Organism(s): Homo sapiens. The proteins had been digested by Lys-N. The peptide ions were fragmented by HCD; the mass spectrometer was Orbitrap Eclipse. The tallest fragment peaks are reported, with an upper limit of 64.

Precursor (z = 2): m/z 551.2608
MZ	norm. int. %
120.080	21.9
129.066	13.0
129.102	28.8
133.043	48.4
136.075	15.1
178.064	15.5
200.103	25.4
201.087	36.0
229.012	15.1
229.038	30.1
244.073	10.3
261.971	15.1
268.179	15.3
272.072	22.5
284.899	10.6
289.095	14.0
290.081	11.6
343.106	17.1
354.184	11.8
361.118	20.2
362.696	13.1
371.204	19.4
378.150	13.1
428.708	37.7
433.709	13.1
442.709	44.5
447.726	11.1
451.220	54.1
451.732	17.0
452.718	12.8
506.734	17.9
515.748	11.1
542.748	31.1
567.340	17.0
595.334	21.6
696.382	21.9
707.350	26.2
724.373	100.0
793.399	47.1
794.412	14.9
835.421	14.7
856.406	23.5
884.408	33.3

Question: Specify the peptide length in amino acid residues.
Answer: Residue count: 8.

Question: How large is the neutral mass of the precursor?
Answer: 1100.507 Da; that is (m/z − 1.00728) times 2.

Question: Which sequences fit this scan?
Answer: KRYFEC(cam)QA [confident, 98%]

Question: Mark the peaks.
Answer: 724.373 b(5), 133.043 C(cam) immonium, 442.709 b(6)^2, 201.087 y(2)-NH3, 884.408 b(6), 542.748 precursor-NH3^2, 707.350 b(5)-NH3, 200.103 y(2)-H2O, 272.072 EC(cam)-H2O internal, 696.382 a(5), 120.080 F immonium, 595.334 b(4), 361.118 y(3)-NH3, 506.734 b(7)^2, 567.340 a(4), 268.179 b(2)-NH3, 136.075 Y immonium, 289.095 C(cam)Q internal, 378.150 y(3), 433.709 b(6)-H2O^2, 362.696 b(5)^2, 354.184 b(5)-NH3^2, 290.081 EC(cam) internal

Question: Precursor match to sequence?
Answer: Using the theoretical m/z of 551.2609, one obtains an error of -0.2 ppm.

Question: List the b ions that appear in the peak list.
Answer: b4, b5, b6 and b7.